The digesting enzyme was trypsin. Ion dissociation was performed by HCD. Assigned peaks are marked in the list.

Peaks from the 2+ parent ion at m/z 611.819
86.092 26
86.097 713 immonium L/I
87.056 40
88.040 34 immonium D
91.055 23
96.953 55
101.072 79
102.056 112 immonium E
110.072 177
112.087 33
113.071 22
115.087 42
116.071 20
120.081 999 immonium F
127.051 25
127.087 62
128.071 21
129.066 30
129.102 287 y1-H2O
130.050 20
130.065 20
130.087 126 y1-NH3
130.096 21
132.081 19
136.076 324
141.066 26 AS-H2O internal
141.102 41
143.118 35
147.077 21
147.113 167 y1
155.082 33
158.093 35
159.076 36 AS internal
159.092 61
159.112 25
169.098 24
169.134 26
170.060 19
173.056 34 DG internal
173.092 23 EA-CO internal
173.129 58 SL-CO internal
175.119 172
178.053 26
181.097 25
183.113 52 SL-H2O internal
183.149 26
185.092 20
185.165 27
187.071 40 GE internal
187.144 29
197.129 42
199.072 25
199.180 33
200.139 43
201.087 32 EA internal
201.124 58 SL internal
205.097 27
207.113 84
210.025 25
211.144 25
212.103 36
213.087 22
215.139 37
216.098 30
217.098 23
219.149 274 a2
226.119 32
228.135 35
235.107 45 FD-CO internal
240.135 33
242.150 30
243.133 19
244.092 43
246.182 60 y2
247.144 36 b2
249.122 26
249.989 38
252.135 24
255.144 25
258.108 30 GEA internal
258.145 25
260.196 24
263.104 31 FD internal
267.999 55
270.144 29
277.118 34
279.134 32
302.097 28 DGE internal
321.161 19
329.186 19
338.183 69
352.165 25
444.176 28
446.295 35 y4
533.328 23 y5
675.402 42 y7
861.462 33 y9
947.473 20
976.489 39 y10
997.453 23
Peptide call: VFDGEAASSLVK (confidence 99%)
Explained intensity: 55% | Bond coverage: 7 of 11 | Neutral mass: 1221.623 Da